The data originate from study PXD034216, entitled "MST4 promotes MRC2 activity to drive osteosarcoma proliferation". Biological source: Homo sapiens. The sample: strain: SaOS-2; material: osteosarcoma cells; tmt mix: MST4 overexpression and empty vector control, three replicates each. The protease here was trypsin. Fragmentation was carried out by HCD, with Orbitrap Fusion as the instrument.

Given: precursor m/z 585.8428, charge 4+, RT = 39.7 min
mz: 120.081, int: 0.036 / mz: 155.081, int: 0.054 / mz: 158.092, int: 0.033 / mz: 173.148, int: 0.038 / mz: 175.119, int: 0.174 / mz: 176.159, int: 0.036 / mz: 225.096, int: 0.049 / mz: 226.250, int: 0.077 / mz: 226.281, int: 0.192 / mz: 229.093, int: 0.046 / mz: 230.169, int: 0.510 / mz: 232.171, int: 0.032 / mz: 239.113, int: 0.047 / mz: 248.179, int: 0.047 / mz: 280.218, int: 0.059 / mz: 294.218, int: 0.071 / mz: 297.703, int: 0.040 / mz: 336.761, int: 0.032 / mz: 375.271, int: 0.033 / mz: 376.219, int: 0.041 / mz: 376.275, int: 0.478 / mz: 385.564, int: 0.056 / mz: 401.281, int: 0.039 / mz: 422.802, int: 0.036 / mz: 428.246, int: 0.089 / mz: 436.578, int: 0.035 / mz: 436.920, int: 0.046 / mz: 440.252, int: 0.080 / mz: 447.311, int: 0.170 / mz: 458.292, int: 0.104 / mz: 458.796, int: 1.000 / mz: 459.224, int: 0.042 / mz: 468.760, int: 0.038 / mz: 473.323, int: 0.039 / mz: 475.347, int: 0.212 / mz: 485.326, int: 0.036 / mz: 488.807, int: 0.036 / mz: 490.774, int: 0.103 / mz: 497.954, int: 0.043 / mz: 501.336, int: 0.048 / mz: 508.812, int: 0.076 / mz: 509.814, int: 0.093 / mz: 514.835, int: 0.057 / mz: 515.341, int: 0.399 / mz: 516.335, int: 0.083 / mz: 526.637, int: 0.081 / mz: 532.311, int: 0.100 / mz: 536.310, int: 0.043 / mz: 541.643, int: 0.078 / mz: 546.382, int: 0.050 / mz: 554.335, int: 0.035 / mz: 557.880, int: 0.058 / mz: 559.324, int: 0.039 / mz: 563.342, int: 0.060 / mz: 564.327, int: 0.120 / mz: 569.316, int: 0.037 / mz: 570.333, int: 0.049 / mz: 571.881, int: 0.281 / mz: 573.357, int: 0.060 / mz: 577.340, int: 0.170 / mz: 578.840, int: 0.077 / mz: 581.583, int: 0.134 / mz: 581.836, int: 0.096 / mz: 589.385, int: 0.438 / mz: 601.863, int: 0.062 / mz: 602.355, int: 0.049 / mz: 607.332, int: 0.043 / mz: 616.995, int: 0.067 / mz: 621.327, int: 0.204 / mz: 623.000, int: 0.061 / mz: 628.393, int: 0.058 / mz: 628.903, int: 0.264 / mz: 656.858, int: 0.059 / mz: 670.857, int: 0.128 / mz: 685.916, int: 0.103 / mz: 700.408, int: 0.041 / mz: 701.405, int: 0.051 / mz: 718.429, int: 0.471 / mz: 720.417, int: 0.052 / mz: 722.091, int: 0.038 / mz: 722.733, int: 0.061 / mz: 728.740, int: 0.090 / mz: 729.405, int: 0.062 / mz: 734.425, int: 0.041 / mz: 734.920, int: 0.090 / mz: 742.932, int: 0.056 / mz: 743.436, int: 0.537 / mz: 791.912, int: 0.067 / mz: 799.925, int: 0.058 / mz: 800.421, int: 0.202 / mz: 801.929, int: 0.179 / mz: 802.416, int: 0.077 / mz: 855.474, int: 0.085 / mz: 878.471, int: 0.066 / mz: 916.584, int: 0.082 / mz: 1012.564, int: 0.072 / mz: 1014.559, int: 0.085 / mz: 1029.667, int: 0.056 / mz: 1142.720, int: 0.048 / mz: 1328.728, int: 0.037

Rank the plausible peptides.
(tmt)-K(tmt)LTDIINNDHENVK(tmt) (prob. 0.99)

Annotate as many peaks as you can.
229.093 = NN internal | 230.169 = whole tag | 294.218 = b1++ | 376.275 = y1+ | 401.281 = b3++ | 428.246 = y5++ | 458.796 = b4++ | 475.347 = y2+ | 515.341 = b5++ | 541.643 = b10+++ | 571.881 = b6++ | 581.583 = p-NH3++++ | 581.836 = p-NH3++++ M+1 | 589.385 = y3+ | 628.903 = b7++ | 685.916 = b8++ | 700.408 = y4-H2O+ | 701.405 = y4-NH3+ | 718.429 = y4+ | 734.425 = b9-H2O++ | 734.920 = b9-NH3++ | 743.436 = b9++ | 916.584 = b4+ | 1029.667 = b5+

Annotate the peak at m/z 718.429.
Ion y4+ is the peak at m/z 718.429: the last 4 residues (ENVK), charge 1+.